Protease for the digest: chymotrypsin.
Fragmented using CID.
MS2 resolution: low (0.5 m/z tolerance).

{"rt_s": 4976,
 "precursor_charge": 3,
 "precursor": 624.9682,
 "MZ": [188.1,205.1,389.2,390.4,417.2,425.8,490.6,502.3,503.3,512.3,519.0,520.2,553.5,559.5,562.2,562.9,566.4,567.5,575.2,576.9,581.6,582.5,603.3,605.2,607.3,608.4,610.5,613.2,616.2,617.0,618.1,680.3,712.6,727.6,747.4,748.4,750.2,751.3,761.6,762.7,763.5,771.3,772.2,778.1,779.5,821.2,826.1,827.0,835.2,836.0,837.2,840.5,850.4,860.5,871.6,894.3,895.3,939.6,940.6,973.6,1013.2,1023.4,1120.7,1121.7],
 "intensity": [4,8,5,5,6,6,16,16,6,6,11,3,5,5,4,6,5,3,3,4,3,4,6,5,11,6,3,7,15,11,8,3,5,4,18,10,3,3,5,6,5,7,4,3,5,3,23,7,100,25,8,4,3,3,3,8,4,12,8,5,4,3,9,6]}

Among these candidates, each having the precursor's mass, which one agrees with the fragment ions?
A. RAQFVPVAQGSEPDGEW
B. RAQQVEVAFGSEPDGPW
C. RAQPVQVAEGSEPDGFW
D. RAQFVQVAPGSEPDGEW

Which one? C, RAQPVQVAEGSEPDGFW.

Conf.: 0.99
Fragment annotation: y1 205.1 | b8++ 425.8 | b9++ 490.6 | b10++ 519.0 | y5-H2O 603.3 | b6 680.3 | y6 750.2 | b7 779.5 | b16-H2O++ 826.1 | b16++ 835.2 | b8 850.4 | y8 894.3 | y8 M+1 895.3 | y9 1023.4